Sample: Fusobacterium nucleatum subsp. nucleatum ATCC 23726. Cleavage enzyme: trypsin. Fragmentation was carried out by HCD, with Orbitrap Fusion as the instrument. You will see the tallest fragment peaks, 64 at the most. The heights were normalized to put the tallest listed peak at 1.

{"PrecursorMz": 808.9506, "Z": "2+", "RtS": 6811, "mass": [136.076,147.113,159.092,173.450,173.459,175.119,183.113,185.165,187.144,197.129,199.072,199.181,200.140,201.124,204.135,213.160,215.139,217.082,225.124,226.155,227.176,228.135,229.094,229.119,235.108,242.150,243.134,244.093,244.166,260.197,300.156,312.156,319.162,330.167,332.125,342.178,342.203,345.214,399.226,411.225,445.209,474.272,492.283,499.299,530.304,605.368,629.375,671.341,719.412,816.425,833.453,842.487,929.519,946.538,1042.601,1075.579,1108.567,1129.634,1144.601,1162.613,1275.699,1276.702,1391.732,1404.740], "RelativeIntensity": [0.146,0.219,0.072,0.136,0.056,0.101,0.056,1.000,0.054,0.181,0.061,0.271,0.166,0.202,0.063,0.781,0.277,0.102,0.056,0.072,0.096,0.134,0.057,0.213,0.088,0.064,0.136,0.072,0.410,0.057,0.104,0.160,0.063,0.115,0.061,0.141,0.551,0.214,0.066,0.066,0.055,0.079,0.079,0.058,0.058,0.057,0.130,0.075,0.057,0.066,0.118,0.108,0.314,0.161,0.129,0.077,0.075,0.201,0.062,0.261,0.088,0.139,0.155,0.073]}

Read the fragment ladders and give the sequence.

Neutral precursor mass: 1615.887 Da, from m/z 808.9506 at charge 2+.

y ions in order from the C-terminus, measured from water plus a proton (19.018):
y1 147.113: +128.095 = K
y2 244.166: +97.053 = P
y3 345.214: +101.048 = T
y4 492.283: +147.069 = F
y5 605.368: +113.085 = L/I
y6 719.412: +114.044 = N
y7 833.453: +114.041 = N
y8 946.538: +113.085 = L/I
y9 1075.579: +129.041 = E
y10 1162.613: +87.034 = S
y11 1275.699: +113.086 = L/I
y12 1404.740: +129.041 = E
From the last y ion up to MH+: 212.15 = tentatively L/I + V, order unknown

We read the b series from the N-terminus, starting from a proton (1.007):
b2 213.160: +212.153 = tentatively L/I + V, order unknown
b3 342.203: +129.043 = E

These steps get as far as [212.153 Da]ELSELNNLFTPK, leaving the gaps open. L is written for L/I.

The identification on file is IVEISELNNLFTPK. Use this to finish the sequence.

212.153: IV, 212.152 by calculation
Calculated mass 1615.882 Da; observed 1615.887 Da.

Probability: 99%
Interpreted peaks: 185.165 is a2, 213.160 is b2, 342.203 is b3, 244.166 is y2, 929.519 is y8-NH3, 215.139 is internal EI-CO, 1162.613 is y10, 147.113 is y1, 345.214 is y3, 229.119 is internal VE, 201.124 is internal IS, 200.140 is internal LN-CO, 946.538 is y8, 312.156 is internal EIS-H2O, 342.178 is internal LNN, 243.134 is internal EI, 228.135 is internal LN, 833.453 is y7, 330.167 is internal EIS, 217.082 is internal SE, 1275.699 is y11, 492.283 is y4, 474.272 is y4-H2O, 1075.579 is y9, 1404.740 is y12, 226.155 is y2-H2O, 816.425 is y7-NH3, 1144.601 is y10-H2O, 199.072 is internal SE-H2O, 719.412 is y6, 605.368 is y5, 229.094 is internal NN, 225.124 is internal EI-H2O, 183.113 is internal IS-H2O
Likely co-fragmented peptide: IIDFSLSNVVNAGIR, 2+, precursor 809.45. Ions: 175.119 is y1, 227.176 is b2, 530.304 is y5, 629.375 is y6, 842.487 is y8, 1042.601 is y10, 1129.634 is y11, 1276.702 is y12, 1391.732 is y13